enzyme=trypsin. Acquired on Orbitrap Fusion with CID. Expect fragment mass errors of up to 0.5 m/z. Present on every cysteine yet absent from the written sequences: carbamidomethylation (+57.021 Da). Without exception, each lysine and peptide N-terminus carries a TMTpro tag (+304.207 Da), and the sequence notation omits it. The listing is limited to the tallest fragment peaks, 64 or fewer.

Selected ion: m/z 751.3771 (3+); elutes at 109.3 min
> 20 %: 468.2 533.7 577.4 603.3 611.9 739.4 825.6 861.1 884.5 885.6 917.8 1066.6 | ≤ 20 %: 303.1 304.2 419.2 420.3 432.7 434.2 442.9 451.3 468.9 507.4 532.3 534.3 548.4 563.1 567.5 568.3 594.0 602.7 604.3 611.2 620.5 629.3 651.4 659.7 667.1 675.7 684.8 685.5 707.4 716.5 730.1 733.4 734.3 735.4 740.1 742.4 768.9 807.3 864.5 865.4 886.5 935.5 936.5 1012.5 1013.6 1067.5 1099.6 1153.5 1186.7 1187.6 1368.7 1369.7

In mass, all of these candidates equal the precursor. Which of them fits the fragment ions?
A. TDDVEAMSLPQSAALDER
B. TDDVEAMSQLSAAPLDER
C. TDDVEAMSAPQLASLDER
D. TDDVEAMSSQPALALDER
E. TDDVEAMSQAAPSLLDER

D, which is TDDVEAMSSQPALALDER.

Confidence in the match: 99%
Peaks accounted for: 304.2: y2 | 419.2: y3 | 420.3: y3 isotope | 442.9: y8++ | 532.3: y4 | 577.4: b8++ | 594.0: y11++ | 603.3: y5 | 604.3: y5 isotope | 611.9: b9-H2O++ | 684.8: b10++ | 716.5: y6 | 733.4: b11++ | 735.4: b4 | 768.9: b12++ | 825.6: b13++ | 861.1: b14++ | 864.5: b5 | 865.4: b5 isotope | 884.5: y8 | 885.6: y8 isotope | 917.8: b15++ | 935.5: b6 | 936.5: b6 isotope | 1012.5: y9 | 1013.6: y9 isotope | 1066.6: b7 | 1067.5: b7 isotope | 1099.6: y10 | 1153.5: b8 | 1186.7: y11 | 1187.6: y11 isotope | 1368.7: b10 | 1369.7: b10 isotope